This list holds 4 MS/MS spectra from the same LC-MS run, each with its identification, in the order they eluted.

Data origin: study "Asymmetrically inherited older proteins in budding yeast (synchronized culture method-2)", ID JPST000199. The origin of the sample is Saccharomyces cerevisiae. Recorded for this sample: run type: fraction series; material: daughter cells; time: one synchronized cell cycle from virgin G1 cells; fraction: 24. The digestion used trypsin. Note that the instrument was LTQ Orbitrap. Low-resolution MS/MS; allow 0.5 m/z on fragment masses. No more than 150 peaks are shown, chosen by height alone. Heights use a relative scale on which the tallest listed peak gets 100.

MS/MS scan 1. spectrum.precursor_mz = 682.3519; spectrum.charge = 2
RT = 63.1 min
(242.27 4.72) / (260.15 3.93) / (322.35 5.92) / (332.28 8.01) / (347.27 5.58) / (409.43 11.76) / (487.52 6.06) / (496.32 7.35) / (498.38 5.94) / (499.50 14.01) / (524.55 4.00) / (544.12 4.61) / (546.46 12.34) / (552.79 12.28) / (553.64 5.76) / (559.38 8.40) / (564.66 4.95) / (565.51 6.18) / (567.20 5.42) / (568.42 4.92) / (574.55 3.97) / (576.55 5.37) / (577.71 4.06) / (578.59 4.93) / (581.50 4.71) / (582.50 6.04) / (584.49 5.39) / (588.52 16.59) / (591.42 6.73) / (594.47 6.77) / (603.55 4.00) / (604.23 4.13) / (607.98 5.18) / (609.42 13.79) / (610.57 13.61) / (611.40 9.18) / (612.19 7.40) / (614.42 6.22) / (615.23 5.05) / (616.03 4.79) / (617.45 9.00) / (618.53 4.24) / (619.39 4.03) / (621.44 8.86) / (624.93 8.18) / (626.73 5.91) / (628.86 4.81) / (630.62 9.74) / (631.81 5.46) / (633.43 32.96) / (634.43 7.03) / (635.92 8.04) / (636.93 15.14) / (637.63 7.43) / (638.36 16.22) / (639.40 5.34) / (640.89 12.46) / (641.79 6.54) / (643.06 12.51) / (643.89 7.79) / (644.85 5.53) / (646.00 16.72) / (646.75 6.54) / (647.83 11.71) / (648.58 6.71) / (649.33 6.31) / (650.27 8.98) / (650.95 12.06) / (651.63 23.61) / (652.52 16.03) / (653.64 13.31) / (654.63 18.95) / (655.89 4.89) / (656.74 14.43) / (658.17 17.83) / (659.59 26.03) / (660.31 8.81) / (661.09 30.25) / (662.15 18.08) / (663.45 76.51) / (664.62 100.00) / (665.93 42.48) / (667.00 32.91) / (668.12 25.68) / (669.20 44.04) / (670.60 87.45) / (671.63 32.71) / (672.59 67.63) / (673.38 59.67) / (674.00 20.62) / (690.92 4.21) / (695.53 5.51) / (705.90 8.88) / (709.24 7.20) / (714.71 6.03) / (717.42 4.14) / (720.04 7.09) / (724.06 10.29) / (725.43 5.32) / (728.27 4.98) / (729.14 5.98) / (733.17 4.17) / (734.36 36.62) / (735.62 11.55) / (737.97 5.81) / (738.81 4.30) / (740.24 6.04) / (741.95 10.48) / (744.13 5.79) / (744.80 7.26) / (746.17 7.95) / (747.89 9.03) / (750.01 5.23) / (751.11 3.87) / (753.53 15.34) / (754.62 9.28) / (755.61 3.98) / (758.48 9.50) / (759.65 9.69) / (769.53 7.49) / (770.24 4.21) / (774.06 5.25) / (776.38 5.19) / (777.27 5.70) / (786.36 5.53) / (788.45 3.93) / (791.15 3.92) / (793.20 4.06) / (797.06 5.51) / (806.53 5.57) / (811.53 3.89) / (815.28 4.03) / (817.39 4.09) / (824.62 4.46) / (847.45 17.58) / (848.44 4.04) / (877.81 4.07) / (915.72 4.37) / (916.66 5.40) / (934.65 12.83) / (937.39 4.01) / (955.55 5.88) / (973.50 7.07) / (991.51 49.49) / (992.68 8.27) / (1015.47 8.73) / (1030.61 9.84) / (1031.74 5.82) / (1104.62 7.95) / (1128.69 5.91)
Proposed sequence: STALGSLTSHSFR (secure, 99%)
Peaks accounted for: 260.15 is b3; 409.43 is y3; 546.46 is y4; 552.79 is y10++; 588.52 is y11++; 633.43 is y5; 634.43 is y5 13C; 734.36 is y6; 847.45 is y7; 848.44 is y7 13C; 934.65 is y8; 955.55 is b10; 973.50 is y9-H2O; 991.51 is y9; 992.68 is y9 13C; 1104.62 is y10

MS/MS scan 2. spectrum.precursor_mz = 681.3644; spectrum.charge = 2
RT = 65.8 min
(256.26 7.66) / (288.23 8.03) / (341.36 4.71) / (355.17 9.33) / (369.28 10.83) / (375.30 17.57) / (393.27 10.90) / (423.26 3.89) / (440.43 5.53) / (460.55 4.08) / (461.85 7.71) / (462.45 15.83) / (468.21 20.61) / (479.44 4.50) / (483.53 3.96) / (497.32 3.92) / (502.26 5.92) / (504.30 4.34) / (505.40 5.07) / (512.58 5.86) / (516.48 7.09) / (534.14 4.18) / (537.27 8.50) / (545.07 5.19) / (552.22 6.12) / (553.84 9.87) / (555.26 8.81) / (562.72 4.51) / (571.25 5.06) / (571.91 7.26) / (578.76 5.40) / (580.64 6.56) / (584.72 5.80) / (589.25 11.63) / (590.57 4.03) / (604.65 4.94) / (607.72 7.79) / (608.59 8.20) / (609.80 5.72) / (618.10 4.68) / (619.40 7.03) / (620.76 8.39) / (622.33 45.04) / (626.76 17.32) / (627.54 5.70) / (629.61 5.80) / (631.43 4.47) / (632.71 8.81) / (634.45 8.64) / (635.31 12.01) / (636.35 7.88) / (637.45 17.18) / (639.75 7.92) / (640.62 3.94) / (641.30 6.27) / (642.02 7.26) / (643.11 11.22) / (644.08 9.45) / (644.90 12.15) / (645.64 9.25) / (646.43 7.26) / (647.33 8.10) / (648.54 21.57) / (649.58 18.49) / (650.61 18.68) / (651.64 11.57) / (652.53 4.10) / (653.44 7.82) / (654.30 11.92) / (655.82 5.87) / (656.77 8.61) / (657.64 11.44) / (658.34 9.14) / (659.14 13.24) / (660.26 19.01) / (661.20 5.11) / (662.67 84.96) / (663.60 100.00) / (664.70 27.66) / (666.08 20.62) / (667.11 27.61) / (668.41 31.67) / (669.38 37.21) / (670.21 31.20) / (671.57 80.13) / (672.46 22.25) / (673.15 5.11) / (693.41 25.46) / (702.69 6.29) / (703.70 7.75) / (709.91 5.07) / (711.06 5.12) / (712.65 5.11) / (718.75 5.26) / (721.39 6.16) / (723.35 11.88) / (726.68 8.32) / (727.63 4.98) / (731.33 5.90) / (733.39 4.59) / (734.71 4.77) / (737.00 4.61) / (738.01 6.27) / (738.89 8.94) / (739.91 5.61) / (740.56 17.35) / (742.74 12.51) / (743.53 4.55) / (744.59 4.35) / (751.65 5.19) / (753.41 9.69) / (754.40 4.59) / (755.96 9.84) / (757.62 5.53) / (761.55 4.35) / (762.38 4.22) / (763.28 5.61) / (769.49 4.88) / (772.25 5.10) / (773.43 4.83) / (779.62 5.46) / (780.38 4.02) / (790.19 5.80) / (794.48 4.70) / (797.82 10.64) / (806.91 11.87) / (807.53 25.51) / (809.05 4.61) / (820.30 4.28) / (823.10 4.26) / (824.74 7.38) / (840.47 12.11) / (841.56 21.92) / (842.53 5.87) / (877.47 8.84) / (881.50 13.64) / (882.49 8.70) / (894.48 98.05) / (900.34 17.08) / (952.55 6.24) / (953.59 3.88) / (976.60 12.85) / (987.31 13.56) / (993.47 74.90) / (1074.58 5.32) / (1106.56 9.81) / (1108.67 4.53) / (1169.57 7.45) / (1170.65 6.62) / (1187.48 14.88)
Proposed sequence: AIAIVSNAC[Carbamidomethyl]SSIR (secure, 99%)
Peaks accounted for: 256.26 is b3; 288.23 is y2; 341.36 is a4; 369.28 is b4; 375.30 is y3; 440.43 is a5; 462.45 is y4; 468.21 is b5; 553.84 is y10++; 555.26 is b6; 622.33 is y5; 669.38 is b7; 693.41 is y6; 740.56 is b8; 807.53 is y7; 877.47 is y8-NH3; 894.48 is y8; 900.34 is b9; 993.47 is y9; 1074.58 is b11; 1106.56 is y10; 1169.57 is b12-H2O; 1187.48 is b12

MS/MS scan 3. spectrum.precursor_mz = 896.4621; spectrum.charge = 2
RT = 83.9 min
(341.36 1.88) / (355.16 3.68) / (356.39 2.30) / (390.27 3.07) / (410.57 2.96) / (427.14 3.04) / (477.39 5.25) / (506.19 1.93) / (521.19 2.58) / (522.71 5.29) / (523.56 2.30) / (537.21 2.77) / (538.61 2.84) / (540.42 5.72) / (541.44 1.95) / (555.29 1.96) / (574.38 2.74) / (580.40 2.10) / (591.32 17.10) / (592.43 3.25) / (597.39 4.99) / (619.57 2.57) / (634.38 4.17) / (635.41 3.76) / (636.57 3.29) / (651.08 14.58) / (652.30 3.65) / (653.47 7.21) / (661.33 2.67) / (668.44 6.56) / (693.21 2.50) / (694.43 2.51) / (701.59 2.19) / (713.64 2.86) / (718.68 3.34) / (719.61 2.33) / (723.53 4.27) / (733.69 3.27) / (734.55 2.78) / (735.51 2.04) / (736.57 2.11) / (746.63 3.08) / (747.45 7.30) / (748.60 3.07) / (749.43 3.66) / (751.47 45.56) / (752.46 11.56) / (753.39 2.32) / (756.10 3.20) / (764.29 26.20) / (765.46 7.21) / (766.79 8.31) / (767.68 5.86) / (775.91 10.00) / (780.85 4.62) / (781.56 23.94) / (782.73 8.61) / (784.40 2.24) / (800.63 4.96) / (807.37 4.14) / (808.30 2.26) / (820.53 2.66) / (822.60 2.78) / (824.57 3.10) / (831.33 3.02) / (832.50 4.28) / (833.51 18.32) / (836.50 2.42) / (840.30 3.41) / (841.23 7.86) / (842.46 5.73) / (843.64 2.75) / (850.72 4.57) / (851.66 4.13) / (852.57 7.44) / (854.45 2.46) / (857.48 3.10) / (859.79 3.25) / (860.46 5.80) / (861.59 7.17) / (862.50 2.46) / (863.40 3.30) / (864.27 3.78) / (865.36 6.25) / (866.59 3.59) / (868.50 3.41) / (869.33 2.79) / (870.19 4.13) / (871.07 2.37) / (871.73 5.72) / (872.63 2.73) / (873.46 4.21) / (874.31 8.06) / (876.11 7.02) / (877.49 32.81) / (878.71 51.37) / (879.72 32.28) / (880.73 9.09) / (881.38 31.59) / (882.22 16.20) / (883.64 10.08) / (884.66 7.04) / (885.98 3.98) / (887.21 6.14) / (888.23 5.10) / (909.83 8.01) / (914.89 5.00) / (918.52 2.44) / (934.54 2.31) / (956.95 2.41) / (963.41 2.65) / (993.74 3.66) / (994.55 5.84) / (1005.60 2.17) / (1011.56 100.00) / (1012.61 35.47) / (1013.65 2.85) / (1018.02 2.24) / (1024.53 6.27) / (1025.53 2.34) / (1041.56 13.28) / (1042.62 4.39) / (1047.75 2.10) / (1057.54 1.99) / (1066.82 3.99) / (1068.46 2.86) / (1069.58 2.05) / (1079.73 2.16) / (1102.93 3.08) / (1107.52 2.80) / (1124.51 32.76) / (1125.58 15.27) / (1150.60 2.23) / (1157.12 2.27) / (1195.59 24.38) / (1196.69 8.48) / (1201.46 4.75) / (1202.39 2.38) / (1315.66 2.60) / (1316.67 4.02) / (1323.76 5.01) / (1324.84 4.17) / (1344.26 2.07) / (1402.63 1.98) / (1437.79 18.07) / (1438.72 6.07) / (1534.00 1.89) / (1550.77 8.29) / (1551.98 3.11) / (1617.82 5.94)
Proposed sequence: LQINQAIIFC[Carbamidomethyl]NSTNR (secure, 99%)
Peaks accounted for: 355.16 is b3; 390.27 is y3; 477.39 is y4; 580.40 is b5-NH3; 591.32 is y5; 592.43 is y5 13C; 597.39 is b5; 668.44 is b6; 751.47 is y6; 752.46 is y6 13C; 764.29 is b7-NH3; 765.46 is b7-NH3 13C; 775.91 is y13++; 781.56 is b7; 782.73 is b7 13C; 877.49 is b8-NH3; 881.38 is y7-NH3; 882.22 is y7-NH3 13C; 1011.56 is y8; 1012.61 is y8 13C; 1041.56 is b9; 1042.62 is b9 13C; 1124.51 is y9; 1125.58 is y9 13C; 1195.59 is y10; 1196.69 is y10 13C; 1315.66 is b11; 1323.76 is y11; 1324.84 is y11 13C; 1402.63 is b12; 1437.79 is y12; 1438.72 is y12 13C; 1550.77 is y13; 1617.82 is b14

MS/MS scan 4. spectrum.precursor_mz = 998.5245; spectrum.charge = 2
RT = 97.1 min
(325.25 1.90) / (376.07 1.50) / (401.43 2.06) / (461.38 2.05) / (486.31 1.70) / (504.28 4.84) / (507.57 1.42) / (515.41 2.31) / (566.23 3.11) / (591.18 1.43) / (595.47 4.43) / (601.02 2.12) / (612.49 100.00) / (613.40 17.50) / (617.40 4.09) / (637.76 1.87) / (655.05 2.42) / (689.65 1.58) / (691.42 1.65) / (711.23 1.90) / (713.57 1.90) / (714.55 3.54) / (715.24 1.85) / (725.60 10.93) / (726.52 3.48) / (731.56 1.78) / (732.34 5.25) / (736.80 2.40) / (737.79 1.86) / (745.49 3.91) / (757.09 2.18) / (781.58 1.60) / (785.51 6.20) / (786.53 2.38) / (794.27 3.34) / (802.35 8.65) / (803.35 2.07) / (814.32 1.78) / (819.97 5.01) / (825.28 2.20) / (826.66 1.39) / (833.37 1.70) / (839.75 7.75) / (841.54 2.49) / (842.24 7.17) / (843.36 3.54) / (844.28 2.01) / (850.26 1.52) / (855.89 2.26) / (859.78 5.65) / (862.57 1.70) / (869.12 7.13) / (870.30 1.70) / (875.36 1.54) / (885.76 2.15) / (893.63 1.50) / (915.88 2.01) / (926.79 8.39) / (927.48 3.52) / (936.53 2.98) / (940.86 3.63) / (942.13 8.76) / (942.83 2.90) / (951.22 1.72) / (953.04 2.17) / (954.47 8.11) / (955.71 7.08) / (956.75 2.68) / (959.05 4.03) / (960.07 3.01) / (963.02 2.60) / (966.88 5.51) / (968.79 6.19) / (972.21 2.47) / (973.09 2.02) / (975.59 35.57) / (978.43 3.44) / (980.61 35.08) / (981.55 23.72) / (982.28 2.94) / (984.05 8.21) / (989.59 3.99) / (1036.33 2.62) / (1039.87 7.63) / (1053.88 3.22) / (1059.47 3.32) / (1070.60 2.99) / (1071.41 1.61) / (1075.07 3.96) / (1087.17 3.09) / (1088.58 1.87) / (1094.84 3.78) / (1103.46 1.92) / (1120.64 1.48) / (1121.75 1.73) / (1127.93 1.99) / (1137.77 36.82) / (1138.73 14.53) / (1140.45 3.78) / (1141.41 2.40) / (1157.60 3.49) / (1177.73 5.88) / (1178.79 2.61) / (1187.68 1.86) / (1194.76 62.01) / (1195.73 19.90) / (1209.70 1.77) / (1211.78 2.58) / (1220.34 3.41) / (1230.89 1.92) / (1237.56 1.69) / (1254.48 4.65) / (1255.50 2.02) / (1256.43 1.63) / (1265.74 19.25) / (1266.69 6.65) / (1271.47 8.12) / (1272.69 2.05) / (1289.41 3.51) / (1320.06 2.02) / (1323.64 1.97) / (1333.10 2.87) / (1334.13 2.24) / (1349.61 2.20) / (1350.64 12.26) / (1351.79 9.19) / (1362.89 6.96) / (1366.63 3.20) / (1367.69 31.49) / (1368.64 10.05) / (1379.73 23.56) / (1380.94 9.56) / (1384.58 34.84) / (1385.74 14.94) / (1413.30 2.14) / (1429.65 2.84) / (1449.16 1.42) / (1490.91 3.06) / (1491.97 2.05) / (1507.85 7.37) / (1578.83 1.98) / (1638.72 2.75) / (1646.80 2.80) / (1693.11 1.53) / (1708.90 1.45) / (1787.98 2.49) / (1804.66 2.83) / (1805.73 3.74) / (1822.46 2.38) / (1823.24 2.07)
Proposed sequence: LPFMQNAGPNSNIPNLLR (secure, 99%)
Peaks accounted for: 401.43 is y3; 461.38 is a4; 515.41 is y4; 595.47 is y5-NH3; 612.49 is y5; 613.40 is y5 13C; 617.40 is b5; 725.60 is y6; 726.52 is y6 13C; 785.51 is b7-NH3; 786.53 is b7-NH3 13C; 802.35 is b7; 803.35 is b7 13C; 839.75 is y7; 841.54 is b8-H2O; 926.79 is y8; 942.13 is y17++; 1070.60 is b10; 1071.41 is b10 13C; 1137.77 is y10; 1138.73 is y10 13C; 1157.60 is b11; 1177.73 is y11-NH3; 1178.79 is y11-NH3 13C; 1194.76 is y11; 1195.73 is y11 13C; 1265.74 is y12; 1266.69 is y12 13C; 1271.47 is b12; 1366.63 is b13-H2O; 1367.69 is b13-NH3; 1368.64 is b13-NH3 13C; 1379.73 is y13; 1384.58 is b13; 1385.74 is b13 13C; 1490.91 is y14-NH3; 1491.97 is y14-NH3 13C; 1507.85 is y14